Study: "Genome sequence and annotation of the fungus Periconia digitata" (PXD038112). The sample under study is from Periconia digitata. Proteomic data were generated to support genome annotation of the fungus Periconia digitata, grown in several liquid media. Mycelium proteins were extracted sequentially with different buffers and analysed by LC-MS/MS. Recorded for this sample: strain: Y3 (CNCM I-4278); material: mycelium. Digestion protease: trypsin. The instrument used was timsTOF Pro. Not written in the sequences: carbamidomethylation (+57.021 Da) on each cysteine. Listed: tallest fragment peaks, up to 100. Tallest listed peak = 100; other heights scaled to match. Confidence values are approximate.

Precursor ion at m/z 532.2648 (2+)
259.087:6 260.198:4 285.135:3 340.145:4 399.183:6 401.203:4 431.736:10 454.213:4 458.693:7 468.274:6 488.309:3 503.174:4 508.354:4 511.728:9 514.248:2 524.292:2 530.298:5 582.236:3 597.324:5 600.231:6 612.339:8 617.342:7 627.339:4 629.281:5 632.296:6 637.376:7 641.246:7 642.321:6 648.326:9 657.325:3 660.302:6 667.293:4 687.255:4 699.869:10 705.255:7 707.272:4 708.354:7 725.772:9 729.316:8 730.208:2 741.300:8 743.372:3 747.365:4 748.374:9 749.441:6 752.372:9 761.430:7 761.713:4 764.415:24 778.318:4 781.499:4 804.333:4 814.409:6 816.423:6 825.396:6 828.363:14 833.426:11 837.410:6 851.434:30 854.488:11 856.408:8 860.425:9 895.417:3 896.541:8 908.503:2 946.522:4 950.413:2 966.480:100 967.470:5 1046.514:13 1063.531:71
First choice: PDSFEEVLK
Confidence: 99%
Modified residues: none
Calculated mass: 1062.5233 Da
Error: -7.8 ppm
Intensity explained: 43%
Cleavages seen: 7 of 8
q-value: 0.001
Protein's organism: Periconia digitata
Observed mass: 1062.515 Da
Specificity: one end was not made by the enzyme
Residues whose order the peaks leave open: L8-K9
Fragment annotation: y8 at 966.480 | prec at 1063.531 | y7 at 851.434 | y6 at 764.415 | y7-H2O at 833.426 | y5 at 617.342 | b6 at 705.255 | b6-H2O at 687.255 | y2 at 260.198 | b7 at 804.333 | y4 at 488.309